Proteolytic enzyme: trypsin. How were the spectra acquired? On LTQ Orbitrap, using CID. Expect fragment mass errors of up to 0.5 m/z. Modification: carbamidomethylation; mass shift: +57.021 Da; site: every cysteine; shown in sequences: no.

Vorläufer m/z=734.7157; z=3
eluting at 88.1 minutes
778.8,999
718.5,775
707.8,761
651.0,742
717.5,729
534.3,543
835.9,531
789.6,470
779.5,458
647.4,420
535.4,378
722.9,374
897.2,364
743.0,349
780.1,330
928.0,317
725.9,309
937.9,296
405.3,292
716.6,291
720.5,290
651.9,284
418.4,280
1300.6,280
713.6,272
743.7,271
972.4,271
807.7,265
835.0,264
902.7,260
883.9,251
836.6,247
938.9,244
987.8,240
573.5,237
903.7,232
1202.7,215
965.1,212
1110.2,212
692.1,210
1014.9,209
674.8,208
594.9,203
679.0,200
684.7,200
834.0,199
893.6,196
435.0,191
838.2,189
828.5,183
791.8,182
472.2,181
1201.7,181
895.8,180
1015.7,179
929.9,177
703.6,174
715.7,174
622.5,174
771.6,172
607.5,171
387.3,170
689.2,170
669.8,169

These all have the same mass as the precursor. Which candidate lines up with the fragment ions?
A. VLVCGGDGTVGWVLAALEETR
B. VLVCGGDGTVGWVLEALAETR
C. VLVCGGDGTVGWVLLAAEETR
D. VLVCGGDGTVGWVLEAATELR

(A)

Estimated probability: 99%
Annotation:
y3-H2O: 387.3
y3: 405.3
y4: 534.3
y5: 647.4
b13++: 651.0
b14++: 707.8
y6: 718.5
y13++: 722.9
b15++: 743.0
b16++: 778.8
y7: 789.6
b17++: 835.0
y8: 902.7
b20++: 1014.9
b12: 1201.7
b13: 1300.6